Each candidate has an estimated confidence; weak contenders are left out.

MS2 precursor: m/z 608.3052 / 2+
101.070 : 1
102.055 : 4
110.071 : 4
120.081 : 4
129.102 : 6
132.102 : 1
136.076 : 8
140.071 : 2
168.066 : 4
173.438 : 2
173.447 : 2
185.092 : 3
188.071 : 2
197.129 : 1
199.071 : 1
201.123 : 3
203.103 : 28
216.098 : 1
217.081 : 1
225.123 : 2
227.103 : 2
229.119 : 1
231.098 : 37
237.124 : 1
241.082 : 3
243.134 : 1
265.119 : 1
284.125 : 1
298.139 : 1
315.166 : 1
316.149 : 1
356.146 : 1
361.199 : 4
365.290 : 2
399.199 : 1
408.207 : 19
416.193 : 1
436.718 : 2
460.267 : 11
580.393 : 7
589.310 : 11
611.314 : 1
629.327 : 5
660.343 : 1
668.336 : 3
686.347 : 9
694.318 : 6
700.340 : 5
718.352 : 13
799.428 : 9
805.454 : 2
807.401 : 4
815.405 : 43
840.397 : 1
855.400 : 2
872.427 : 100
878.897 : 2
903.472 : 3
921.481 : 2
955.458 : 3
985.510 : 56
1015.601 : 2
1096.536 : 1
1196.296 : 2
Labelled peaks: 361.199 -> y2 +RW; 460.267 -> y3 +V; 589.310 -> y4 +E; 718.352 -> y5 +E; 815.405 -> y6 +P; 408.207 -> y6²⁺; 872.427 -> y7 +G; 436.718 -> y7²⁺; 985.510 -> y8 +L; 231.098 -> b2 +TE; 700.340 -> y5-H2O; 399.199 -> y6-H2O²⁺; 1096.536 -> y9-H2O; 203.103 -> a2; 201.123 -> int EV-CO; 225.123 -> int EL-H2O; 227.103 -> int PE; 229.119 -> int EV; 243.134 -> int EL; 284.125 -> int GPE; 356.146 -> int PEE; 611.314 -> int PEEVR; 102.055 -> immonium E
First choice: TELGPEEVRW
Reliability: 0.99
Mods: none | Calculated monoisotopic mass: 1214.5932 Da | Precursor mass error: +2.2 ppm | Cleavages seen: 7 of 9 | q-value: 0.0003 | Taxon: Homo sapiens | Order not fixed by the main ion series: T1-E2, R9-W10

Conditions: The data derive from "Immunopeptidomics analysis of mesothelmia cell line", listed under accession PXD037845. The sample under study is from Homo sapiens. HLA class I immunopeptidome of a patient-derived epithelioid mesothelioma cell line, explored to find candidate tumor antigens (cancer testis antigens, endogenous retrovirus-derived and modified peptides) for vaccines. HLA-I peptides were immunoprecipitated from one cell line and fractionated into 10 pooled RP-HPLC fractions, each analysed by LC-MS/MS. No digest: the peptides were measured without adding a protease. The instrument was Orbitrap Fusion.